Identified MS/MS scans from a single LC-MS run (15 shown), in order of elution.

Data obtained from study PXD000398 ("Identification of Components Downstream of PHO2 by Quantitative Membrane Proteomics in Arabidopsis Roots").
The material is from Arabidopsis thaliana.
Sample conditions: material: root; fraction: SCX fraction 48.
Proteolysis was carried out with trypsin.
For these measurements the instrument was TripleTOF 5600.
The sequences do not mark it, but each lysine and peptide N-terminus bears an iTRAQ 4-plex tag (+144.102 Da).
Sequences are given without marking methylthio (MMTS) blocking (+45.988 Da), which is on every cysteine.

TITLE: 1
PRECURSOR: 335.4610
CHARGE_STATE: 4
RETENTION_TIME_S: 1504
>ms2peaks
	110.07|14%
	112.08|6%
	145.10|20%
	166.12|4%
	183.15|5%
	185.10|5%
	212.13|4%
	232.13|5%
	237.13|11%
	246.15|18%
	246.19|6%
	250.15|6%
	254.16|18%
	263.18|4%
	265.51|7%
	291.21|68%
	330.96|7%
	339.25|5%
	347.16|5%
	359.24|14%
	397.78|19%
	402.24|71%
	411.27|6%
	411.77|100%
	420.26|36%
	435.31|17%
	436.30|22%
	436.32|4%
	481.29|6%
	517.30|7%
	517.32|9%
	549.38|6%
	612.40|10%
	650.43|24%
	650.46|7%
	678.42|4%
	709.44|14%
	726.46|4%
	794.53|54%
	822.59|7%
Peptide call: TIPRPIPEK
Confidence: very high, 99%
Backbone bonds with an ion: 7 of 8 | Neutral mass: 1337.815 Da
Assigned peaks: 291.21 (y1), 420.26 (y2), 517.32 (y3), 246.15 (b1), 359.24 (b2), 612.40 (b4), 709.44 (b5), 411.77 (b6 2+), 402.24 (y2-H2O), 250.15 (y3-H2O 2+), 330.96 (p-H2O 4+), 254.16 (int(PR))

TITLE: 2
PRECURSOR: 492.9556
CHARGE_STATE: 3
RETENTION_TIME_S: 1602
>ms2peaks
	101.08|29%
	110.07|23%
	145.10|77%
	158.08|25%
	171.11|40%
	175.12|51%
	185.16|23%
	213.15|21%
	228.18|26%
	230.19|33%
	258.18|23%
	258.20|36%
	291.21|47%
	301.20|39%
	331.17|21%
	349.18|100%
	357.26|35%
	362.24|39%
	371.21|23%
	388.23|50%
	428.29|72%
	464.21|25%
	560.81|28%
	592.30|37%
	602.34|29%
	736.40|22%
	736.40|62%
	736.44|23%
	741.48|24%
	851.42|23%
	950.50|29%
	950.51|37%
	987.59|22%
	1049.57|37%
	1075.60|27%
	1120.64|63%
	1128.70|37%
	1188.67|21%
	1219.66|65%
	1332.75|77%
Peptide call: LVAVVDKDSSR
Confidence: very high, 99%
Backbone bonds with an ion: 9 of 10 | Neutral mass: 1475.845 Da
Assigned peaks: 175.12 (y1), 349.18 (y3), 464.21 (y4), 736.40 (y5), 851.42 (y6), 950.50 (y7), 1049.57 (y8), 560.81 (y9 2+), 1219.66 (y10), 357.26 (b2), 1128.70 (b8), 331.17 (y3-H2O)

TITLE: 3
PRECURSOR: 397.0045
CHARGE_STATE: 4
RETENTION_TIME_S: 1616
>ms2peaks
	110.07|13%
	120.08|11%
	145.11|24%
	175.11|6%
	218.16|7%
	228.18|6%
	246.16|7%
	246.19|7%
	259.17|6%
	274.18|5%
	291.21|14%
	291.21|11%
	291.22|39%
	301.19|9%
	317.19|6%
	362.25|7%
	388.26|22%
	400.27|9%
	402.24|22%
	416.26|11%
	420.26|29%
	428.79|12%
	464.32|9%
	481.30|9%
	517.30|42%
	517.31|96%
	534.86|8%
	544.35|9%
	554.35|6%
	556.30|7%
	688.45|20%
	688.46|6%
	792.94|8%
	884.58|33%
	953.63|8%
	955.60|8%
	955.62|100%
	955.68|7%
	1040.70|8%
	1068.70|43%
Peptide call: TAVKPVALPEK
Confidence: very high, 99%
Backbone bonds with an ion: 9 of 10 | Neutral mass: 1583.989 Da
Assigned peaks: 291.21 (y1), 420.26 (y2), 517.31 (y3), 246.16 (b1), 317.19 (b2), 416.26 (b3), 688.46 (b4), 884.58 (b6), 955.62 (b7), 1068.70 (b8), 534.86 (b8 2+), 402.24 (y2-H2O), 218.16 (a1), 388.26 (a3), 1040.70 (a8)

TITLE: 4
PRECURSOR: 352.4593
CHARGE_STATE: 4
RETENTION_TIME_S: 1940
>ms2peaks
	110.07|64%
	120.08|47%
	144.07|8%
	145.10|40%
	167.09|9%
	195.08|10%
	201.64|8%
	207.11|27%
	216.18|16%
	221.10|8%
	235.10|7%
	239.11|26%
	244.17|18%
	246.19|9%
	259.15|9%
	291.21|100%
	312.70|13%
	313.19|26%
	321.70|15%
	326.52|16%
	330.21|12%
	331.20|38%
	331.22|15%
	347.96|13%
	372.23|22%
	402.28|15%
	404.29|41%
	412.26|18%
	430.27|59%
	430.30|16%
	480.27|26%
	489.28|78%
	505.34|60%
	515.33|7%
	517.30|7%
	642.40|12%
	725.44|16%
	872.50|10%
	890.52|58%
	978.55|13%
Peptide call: VSVSFTHTIK
Confidence: very high, 99%
Backbone bonds with an ion: 8 of 9 | Neutral mass: 1405.808 Da
Assigned peaks: 291.21 (y1), 404.29 (y2), 505.34 (y3), 642.40 (y4), 321.70 (y4 2+), 372.23 (y5 2+), 890.52 (y6), 489.28 (y7 2+), 326.52 (y7 3+), 331.20 (b2), 430.27 (b3), 517.30 (b4), 244.17 (y3-H2O 2+), 312.70 (y4-H2O 2+), 313.19 (y4-NH3 2+), 725.44 (y5-H2O), 872.50 (y6-H2O), 480.27 (y7-H2O 2+), 412.26 (b3-H2O), 216.18 (a1), 402.28 (a3), 347.96 (p-H2O 4+)

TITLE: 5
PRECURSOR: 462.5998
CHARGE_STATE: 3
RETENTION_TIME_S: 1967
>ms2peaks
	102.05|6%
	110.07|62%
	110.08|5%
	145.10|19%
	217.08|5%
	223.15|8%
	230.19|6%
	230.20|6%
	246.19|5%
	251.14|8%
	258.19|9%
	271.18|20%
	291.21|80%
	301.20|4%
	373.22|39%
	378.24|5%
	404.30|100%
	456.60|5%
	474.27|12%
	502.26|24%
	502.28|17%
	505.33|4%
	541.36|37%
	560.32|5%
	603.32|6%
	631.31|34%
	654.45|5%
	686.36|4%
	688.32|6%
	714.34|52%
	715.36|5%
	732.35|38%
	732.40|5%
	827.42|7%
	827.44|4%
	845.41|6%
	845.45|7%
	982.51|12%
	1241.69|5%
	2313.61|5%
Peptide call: LDEETIHLK
Confidence: very high, 99%
Backbone bonds with an ion: 7 of 8 | Neutral mass: 1384.778 Da
Assigned peaks: 291.21 (y1), 404.30 (y2), 541.36 (y3), 271.18 (y3 2+), 654.45 (y4), 378.24 (y5 2+), 373.22 (b2), 502.26 (b3), 631.31 (b4), 732.35 (b5), 845.45 (b6), 982.51 (b7), 714.34 (b5-H2O), 827.42 (b6-H2O), 230.20 (a1), 474.27 (a3), 456.60 (p-H2O 3+)

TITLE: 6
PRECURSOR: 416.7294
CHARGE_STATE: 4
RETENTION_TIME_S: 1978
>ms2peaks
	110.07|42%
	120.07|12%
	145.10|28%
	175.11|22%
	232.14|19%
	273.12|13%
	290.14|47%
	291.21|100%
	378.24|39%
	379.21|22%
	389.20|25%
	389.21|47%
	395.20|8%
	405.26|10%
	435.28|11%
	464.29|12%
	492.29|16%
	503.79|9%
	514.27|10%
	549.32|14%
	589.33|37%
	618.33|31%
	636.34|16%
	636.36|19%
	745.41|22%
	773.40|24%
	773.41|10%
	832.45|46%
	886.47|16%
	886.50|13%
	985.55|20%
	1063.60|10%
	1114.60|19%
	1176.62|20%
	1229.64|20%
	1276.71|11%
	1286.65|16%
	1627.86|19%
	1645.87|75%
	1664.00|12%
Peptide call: SFLGSHIVEDGSK
Confidence: very high, 99%
Backbone bonds with an ion: 10 of 12 | Neutral mass: 1662.888 Da
Assigned peaks: 378.24 (y2), 435.28 (y3), 379.21 (b2), 492.29 (b3), 549.32 (b4), 636.34 (b5), 773.41 (b6), 886.50 (b7), 985.55 (b8), 1114.60 (b9), 1229.64 (b10), 1286.65 (b11), 618.33 (b5-H2O), 464.29 (a3), 745.41 (a6), 832.45 (p 2+), 395.20 (int(LGSH))

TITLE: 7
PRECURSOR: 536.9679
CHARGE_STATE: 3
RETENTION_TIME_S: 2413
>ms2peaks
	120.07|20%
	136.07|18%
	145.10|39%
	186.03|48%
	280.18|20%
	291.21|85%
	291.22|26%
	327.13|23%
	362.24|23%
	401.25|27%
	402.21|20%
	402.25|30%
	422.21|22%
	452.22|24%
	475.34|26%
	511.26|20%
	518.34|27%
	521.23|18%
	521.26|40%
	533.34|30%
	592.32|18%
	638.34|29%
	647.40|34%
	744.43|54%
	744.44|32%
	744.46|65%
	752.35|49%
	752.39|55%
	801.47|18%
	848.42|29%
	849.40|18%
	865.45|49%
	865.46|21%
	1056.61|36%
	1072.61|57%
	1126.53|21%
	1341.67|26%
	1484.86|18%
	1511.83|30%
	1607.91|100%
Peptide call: GSYSVNIPEVQK
Confidence: high, 90%
Backbone bonds with an ion: 4 of 11 | Neutral mass: 1607.882 Da
Assigned peaks: 518.34 (y3), 744.44 (y5), 452.22 (b3), 638.34 (b5), 865.46 (b7), 402.25 (y2-NH3), 848.42 (b7-NH3)

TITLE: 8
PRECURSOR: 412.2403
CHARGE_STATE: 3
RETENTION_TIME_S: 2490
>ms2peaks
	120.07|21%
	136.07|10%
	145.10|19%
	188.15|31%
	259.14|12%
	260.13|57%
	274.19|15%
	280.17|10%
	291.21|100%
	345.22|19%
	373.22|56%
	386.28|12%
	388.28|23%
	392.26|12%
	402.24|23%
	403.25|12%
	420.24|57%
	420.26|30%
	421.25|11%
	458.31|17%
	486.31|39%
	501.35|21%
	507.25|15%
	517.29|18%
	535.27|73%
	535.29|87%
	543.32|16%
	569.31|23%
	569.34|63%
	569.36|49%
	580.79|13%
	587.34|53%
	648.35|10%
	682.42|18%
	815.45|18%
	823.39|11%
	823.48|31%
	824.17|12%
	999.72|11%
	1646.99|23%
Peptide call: DLLTLDEK
Confidence: very high, 99%
Backbone bonds with an ion: 6 of 7 | Neutral mass: 1233.699 Da
Assigned peaks: 291.21 (y1), 420.26 (y2), 535.29 (y3), 648.35 (y4), 373.22 (b2), 486.31 (b3), 587.34 (b4), 815.45 (b6), 274.19 (y1-NH3), 402.24 (y2-H2O), 259.14 (y3-H2O 2+), 569.34 (b4-H2O), 682.42 (b5-H2O), 345.22 (a2), 458.31 (a3)

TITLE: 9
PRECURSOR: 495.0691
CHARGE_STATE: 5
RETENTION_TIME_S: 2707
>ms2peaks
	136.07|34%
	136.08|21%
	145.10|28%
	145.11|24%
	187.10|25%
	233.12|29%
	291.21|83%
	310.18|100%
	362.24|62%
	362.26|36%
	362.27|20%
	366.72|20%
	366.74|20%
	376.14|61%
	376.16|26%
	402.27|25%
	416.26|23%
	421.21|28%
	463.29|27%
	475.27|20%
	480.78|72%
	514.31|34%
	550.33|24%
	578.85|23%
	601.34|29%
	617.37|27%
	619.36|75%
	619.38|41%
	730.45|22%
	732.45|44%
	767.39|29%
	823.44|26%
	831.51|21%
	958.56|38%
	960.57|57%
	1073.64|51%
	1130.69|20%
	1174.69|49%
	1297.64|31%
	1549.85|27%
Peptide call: KSDLVELTPYDVDASSTAK
Confidence: very high, 99%
Backbone bonds with an ion: 11 of 18 | Neutral mass: 2470.309 Da
Assigned peaks: 291.21 (y1), 463.29 (y3), 550.33 (y4), 823.44 (y7), 1297.64 (y11), 619.36 (b3), 310.18 (b3 2+), 732.45 (b4), 366.72 (b4 2+), 831.51 (b5), 416.26 (b5 2+), 960.57 (b6), 480.78 (b6 2+), 1073.64 (b7), 1174.69 (b8), 1549.85 (b11), 578.85 (b8-H2O 2+), 136.08 (imm. Y), 145.11 (whole tag)

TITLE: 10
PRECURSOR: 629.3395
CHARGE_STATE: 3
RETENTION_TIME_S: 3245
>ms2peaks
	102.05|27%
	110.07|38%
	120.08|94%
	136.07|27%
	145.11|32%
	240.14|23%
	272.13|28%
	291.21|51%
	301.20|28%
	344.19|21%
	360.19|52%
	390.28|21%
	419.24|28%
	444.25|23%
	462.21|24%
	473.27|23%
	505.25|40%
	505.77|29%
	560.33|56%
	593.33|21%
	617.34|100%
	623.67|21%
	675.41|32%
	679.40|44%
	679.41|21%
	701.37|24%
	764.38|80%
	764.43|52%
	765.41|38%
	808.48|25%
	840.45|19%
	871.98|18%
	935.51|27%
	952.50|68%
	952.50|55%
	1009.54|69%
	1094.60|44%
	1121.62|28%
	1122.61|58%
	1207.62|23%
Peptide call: FKDSADGIFGSLANR
Confidence: high, 90%
Backbone bonds with an ion: 6 of 14 | Neutral mass: 1884.997 Da
Assigned peaks: 617.34 (y6), 1207.62 (y12), 679.40 (b3), 419.24 (b5 2+), 952.50 (b6), 505.25 (b7 2+), 1122.61 (b8), 272.13 (y2-NH3), 623.67 (p-NH3 3+), 120.08 (imm. F), 145.11 (whole tag)

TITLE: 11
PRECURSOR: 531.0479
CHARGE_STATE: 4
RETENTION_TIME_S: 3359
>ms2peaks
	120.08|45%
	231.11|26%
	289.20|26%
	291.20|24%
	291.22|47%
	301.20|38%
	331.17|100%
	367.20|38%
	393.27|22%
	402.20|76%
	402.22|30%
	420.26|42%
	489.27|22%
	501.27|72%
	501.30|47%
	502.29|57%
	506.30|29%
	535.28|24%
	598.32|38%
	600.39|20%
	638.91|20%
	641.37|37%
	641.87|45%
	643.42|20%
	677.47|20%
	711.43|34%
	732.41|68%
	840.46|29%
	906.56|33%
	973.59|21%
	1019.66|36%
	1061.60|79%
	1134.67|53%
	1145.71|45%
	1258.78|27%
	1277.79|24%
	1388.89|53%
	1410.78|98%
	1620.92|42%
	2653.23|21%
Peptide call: ADAVPIEFDIVKDEK
Confidence: very high, 99%
Backbone bonds with an ion: 11 of 14 | Neutral mass: 2120.162 Da
Assigned peaks: 291.22 (y1), 420.26 (y2), 535.28 (y3), 906.56 (y5), 1134.67 (y7), 641.37 (y8 2+), 1410.78 (y9), 1620.92 (y11), 331.17 (b2), 402.20 (b3), 501.27 (b4), 598.32 (b5), 840.46 (b7), 600.39 (int(DIVK)), 120.08 (imm. F), 641.87 (y8 2+ iso1)

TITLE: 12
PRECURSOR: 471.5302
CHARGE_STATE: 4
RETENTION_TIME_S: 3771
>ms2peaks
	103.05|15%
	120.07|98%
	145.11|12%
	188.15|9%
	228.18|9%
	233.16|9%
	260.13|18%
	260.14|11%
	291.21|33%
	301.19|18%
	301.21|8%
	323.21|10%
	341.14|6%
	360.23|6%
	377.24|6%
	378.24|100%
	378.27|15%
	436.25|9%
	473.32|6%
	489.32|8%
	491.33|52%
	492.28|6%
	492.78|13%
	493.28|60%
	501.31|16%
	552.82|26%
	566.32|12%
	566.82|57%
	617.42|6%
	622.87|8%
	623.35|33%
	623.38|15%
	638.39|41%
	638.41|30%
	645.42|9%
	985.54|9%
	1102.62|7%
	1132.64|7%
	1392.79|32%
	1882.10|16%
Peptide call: DLKPENFLFLSK
Confidence: very high, 99%
Backbone bonds with an ion: 9 of 11 | Neutral mass: 1882.092 Da
Assigned peaks: 291.21 (y1), 378.24 (y2), 491.33 (y3), 638.39 (y4), 260.13 (b1), 645.42 (b3), 323.21 (b3 2+), 436.25 (b5 2+), 985.54 (b6), 493.28 (b6 2+), 1132.64 (b7), 566.82 (b7 2+), 623.35 (b8 2+), 1392.79 (b9), 360.23 (y2-H2O), 473.32 (y3-H2O), 617.42 (a3), 341.14 (int(PEN))

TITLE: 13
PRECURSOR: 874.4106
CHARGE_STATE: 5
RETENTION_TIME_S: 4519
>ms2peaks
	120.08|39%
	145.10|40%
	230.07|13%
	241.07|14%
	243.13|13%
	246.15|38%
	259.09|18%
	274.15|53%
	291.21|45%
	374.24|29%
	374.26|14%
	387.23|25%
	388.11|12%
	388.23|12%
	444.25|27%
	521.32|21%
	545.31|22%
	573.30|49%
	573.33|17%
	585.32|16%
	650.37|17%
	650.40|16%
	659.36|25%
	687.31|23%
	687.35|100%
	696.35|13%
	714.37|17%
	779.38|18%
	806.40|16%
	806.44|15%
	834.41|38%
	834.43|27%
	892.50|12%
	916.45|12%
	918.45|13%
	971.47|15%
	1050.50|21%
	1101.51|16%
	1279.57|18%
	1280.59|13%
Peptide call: ELGENFTDNDIEEM(+15.99)IEEADRDKDGEVNLEEFM(+15.99)K
Confidence: high, 90%
Backbone bonds with an ion: 10 of 32 | Neutral mass: 4367.017 Da
Assigned peaks: 585.32 (y3), 714.37 (y4), 274.15 (b1), 387.23 (b2), 444.25 (b3), 573.30 (b4), 687.35 (b5), 834.41 (b6), 1050.50 (b8), 1279.57 (b10), 521.32 (y3-CH4SO), 650.37 (y4-CH4SO), 696.35 (y4-H2O), 246.15 (a1), 545.31 (a4), 259.09 (int(EE)), 388.23 (int(DK)), 659.36 (int(DRDK))

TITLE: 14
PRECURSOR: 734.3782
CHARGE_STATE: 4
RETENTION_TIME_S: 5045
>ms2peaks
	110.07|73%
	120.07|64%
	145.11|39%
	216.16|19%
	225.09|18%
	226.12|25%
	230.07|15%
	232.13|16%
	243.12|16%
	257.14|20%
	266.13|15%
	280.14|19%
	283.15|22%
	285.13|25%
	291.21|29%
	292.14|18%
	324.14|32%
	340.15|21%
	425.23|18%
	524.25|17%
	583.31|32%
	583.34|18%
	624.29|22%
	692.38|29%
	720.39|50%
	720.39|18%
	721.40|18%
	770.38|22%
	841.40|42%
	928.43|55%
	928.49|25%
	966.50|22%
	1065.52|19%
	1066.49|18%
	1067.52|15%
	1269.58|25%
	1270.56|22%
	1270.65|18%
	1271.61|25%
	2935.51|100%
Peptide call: VPQGGHFVFIDNPIGFHSAVLYACR
Confidence: high, 90%
Backbone bonds with an ion: 7 of 24 | Neutral mass: 2933.484 Da
Assigned peaks: 770.38 (y6), 841.40 (y7), 928.43 (y8), 1269.58 (y11), 583.34 (b5), 720.39 (b6), 1270.65 (b22 2+), 524.25 (y9-H2O 2+), 425.23 (b7-H2O 2+), 624.29 (int(PQGGHF))

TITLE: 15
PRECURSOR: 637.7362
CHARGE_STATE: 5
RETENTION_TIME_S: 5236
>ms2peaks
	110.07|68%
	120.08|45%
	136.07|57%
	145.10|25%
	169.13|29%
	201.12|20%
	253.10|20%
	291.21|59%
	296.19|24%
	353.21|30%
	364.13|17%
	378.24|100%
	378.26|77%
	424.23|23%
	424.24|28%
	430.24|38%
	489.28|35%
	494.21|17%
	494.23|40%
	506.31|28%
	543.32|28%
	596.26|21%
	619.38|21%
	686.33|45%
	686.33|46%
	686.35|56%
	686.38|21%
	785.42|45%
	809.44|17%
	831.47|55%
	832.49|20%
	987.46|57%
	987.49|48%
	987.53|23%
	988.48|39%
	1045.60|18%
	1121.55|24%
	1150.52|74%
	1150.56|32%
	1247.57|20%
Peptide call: AHAFDVSDYPVVVTLEDHLTPDLQSK
Confidence: high, 90%
Backbone bonds with an ion: 11 of 25 | Neutral mass: 3183.645 Da
Assigned peaks: 506.31 (y3), 619.38 (y4), 831.47 (y6), 1045.60 (y8), 353.21 (b2), 424.24 (b3), 686.33 (b5), 785.42 (b6), 987.46 (b8), 494.23 (b8 2+), 1150.52 (b9), 1247.57 (b10), 489.28 (y3-NH3)